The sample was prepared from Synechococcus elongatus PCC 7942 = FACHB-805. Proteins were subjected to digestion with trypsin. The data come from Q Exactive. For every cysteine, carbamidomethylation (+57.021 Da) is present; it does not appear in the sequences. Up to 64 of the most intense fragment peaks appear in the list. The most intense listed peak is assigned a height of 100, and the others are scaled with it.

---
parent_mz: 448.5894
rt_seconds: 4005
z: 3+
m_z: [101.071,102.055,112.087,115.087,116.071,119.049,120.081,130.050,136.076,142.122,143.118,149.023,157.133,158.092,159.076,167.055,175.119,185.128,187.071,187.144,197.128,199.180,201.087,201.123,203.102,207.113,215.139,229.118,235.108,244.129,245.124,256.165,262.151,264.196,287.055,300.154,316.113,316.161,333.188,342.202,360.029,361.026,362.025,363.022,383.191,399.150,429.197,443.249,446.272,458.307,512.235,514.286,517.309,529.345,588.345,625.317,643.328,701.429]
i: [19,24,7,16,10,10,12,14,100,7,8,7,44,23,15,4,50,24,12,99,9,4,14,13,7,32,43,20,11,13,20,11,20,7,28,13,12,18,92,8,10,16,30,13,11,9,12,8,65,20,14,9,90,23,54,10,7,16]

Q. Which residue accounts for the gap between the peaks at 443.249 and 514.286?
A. The gap is 71.037, which matches alanine (A), residue mass 71.037.

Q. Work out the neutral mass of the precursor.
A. 1342.746 Da, from (m/z − 1.00728) × 3.

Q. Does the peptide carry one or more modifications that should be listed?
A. The answer is no.

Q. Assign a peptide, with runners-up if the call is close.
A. TLLDAELAAIASR
ID confidence: confident
Also possible: nothing close

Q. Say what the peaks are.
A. 175.119 is y1 +R, 262.151 is y2 +S, 333.188 is y3 +A, 446.272 is y4 +I, 517.309 is y5 +A, 588.345 is y6 +A, 701.429 is y7 +L, 215.139 is b2 +TL, 443.249 is b4 +LD, 514.286 is b5 +A, 643.328 is b6 +E, 158.092 is y1-NH3, 245.124 is y2-NH3, 316.161 is y3-NH3, 197.128 is b2-H2O, 625.317 is b6-H2O, 187.144 is a2, 157.133 is int(LA-CO), 159.076 is int(AS), 185.128 is int(LA), 187.071 is int(DA), 201.087 is int(AE), 201.123 is int(LD-CO), 229.118 is int(LD), 256.165 is int(LAA), 300.154 is int(LDA), 316.113 is int(DAE), 342.202 is int(LLD), 429.197 is int(LDAE), 102.055 is imm. E, 112.087 is imm. R-NH3